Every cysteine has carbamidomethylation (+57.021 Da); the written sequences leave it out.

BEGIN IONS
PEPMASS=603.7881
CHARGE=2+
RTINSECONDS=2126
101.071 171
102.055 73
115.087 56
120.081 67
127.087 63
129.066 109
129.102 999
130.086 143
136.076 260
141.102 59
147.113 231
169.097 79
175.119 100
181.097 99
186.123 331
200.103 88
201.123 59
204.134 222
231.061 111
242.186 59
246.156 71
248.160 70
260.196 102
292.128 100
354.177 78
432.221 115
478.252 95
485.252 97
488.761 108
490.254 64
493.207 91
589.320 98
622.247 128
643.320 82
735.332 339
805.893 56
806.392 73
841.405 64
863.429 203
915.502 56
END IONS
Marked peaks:
129.102,y1-18
735.332,y6
186.123,y2-18
147.113,y1
204.134,y2
863.429,y7
130.086,y1-17
622.247,y5
432.221,y7^2+
231.061,b2
488.761,y8^2+
493.207,y4
102.055,E immonium
Peptide: DDIKLECEGK
Chance of being right: 99%
Modifications: only the fixed ones
Elemental formula: C49H83N13O20S
Theoretical neutral mass: 1205.5598 Da
Share of listed intensity explained: 57%
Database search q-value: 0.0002
Protein match: Uncharacterized protein (D9Q98_009279, A0A9D4YWY6)
Residues: 121-130
Observed mass: 1205.562 Da

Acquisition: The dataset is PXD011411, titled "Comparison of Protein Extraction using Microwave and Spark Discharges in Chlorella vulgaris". Sample species: Chlorella vulgaris. The sample: material: whole cells; treatment: spark discharge; extract: pellet; time: directly processed. The proteins were cleaved with trypsin. How were the spectra acquired? On Q Exactive, using HCD.